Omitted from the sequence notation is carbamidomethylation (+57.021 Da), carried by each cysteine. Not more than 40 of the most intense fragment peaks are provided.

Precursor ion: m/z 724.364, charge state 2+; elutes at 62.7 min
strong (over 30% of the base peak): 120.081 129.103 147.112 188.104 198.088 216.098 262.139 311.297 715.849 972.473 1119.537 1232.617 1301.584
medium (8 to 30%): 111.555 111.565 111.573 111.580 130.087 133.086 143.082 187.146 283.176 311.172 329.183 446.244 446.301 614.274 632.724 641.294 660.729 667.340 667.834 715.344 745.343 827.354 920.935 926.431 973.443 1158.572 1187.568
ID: no reliable match
Observed mass: 1446.713 Da

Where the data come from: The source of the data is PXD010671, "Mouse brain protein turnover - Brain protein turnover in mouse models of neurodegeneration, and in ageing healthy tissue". The sample is from Mus musculus. Sample details: medium: heavy lysine (13C6-lysine) diet. Digestion: trypsin. Spectra from Q Exactive, fragmentation method HCD.